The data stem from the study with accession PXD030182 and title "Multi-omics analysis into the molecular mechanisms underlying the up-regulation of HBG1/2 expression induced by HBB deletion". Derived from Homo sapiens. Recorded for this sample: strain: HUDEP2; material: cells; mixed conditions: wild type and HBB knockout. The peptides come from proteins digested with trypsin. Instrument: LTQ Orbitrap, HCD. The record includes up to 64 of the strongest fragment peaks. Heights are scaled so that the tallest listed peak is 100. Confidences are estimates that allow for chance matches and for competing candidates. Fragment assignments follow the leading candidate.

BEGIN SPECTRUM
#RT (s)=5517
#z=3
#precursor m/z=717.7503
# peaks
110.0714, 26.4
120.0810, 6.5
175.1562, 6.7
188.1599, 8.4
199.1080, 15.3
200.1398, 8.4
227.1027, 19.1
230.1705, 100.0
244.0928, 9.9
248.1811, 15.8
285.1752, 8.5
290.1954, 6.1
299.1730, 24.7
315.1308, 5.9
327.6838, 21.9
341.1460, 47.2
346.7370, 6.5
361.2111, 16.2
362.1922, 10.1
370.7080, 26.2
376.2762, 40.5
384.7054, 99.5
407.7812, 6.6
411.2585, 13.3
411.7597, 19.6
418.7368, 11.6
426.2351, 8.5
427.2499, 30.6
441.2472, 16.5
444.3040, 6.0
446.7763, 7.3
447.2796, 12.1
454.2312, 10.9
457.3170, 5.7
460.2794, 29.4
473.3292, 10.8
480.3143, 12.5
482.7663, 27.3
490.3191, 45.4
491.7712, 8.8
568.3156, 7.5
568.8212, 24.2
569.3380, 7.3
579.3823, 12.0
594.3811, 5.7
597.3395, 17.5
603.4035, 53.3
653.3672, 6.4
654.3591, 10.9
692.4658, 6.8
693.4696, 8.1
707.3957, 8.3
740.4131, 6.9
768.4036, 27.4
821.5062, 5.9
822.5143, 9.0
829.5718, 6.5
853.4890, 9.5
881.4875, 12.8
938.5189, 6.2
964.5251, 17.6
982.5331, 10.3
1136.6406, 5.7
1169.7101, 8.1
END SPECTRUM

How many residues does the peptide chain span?
Number of residues: 15.

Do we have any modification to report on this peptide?
Yes. Reportable: a TMT 6/10/11-plex tag on the N-terminus and a TMT 6/10/11-plex tag on K15.

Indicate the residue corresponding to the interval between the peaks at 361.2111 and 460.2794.
Taking the difference yields 99.0683, in agreement with valine (V), residue mass 99.0684.

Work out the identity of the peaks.
376.28 y1, 490.32 y2, 603.40 y3, 829.57 y5, 1169.71 y8, 361.21 b1, 460.28 b2, 597.34 b3, 299.17 b3++, 654.36 b4, 327.68 b4++, 768.40 b5, 384.71 b5++, 881.49 b6, 441.25 b6++, 982.53 b7, 491.77 b7++, 964.53 b7-H2O, 482.77 b7-H2O++, 569.34 a3, 740.41 a5, 853.49 a6, 199.11 internal TP, 227.10 internal PE, 244.09 internal EN, 341.15 internal PEN, 426.24 internal NITP, 454.23 internal PENI, 110.07 Imm-H, 230.17 cleaved tag

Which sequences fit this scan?
[TMT6plex]-MVHGNITPENIILNK[TMT6plex], 0.99

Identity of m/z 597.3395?
m/z 597.3395 represents b3, namely the first 3 residues (MVH), charge 1+.

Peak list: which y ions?
y1, y2, y3, y5 and y8.

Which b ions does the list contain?
b1, b2, b3, b4, b5, b6 and b7.